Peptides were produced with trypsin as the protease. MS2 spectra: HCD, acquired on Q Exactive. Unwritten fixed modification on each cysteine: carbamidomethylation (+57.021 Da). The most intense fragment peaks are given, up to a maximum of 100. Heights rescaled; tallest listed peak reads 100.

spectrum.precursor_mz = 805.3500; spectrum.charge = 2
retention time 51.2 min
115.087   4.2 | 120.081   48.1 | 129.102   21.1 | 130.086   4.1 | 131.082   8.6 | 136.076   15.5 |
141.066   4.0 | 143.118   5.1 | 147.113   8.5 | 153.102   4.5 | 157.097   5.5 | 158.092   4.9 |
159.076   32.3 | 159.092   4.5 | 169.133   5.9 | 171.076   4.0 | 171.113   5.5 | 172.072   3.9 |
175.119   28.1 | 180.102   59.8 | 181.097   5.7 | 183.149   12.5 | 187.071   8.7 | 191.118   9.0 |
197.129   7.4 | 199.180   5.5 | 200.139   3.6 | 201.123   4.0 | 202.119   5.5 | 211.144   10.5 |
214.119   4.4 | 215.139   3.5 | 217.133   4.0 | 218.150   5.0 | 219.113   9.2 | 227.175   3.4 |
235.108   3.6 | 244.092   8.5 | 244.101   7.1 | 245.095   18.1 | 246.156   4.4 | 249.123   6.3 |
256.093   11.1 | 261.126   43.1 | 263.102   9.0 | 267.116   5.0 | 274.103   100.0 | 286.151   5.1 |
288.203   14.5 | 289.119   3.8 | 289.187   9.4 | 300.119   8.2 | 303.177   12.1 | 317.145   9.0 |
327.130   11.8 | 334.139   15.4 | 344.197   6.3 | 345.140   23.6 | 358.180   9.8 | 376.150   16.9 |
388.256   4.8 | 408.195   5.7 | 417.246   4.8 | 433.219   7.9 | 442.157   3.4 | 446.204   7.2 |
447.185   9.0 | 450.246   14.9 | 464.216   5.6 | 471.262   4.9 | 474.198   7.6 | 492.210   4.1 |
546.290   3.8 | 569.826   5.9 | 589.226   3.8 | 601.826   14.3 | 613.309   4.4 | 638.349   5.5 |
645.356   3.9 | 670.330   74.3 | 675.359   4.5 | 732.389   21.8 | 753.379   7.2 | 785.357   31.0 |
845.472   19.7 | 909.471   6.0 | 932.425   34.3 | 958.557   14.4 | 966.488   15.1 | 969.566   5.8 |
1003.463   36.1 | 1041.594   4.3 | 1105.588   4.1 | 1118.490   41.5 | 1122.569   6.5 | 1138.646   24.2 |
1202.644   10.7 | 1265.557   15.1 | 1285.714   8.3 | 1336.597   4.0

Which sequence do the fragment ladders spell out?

For precursor m/z 805.3500 and charge 2+: neutral mass 1608.685 Da.

y series, reading in from the C-terminus, initial value water plus a proton (19.018):
y1 175.119: +156.101 = R
y2 246.156: +71.037 = A
y3 303.177: +57.021 = G
y4 450.246: +147.069 = F
y5 613.309: +163.063 = Y
y6 670.330: +57.021 = G
y7 785.357: +115.027 = D
y8 932.425: +147.068 = F
y9 1003.463: +71.038 = A
y10 1118.490: +115.027 = D
y11 1265.557: +147.067 = F
y12 1336.597: +71.040 = A
MH+ - last y ion: 273.10 = a gap that fits C(+57.02) + L/I, or S + W (order open)

The b ions, taken from the N-terminus, build up from a proton (1.007):
b2 159.076: +158.069 = a gap that fits A + S, or G + T (order open)
b3 274.103: +115.027 = D
b4 345.140: +71.037 = A
b5 492.210: +147.070 = F

These steps get as far as {158.069}DAFDAFDGYFGAR, leaving the gaps open.

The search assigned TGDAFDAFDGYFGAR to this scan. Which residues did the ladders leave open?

- TG: calculated 158.069, observed 158.069
Peptide mass: 1608.684 Da (calculated).

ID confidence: 0.99
Peak annotations: {"imm. F": 120.081, "a2": 131.082, "imm. Y": 136.076, "b2-18": 141.066, "y1-17": 158.092, "b2": 159.076, "y1": 175.119, "internal-DA": 187.071, "internal-AF-28": 191.118, "internal-AF": 219.113, "internal-FD-28": 235.108, "internal-GDA": 244.092, "y2": 246.156, "b3-18": 256.093, "internal-FD": 263.102, "b3": 274.103, "y3-17": 286.151, "y3": 303.177, "a4": 317.145, "b4-18": 327.130, "internal-DAF": 334.139, "b4": 345.140, "y4-17": 433.219, "y4": 450.246, "a5": 464.216, "b5-18": 474.198, "b5": 492.210, "b6-18": 589.226, "y5": 613.309, "y6": 670.330, "y7": 785.357, "y8": 932.425, "y9": 1003.463, "y10": 1118.490, "y11": 1265.557, "y12": 1336.597}
Probable second peptide in the scan: IM[Oxidation]FPM[Oxidation]IISVEEIR, charge 2, m/z 805.42; its peaks: b2 261.126, y2 288.203, b3 408.195, y3 417.246, y4 546.290, y5 645.356, y6 732.389, y7 845.472, y8 958.557, y9 1105.588, y10 1202.644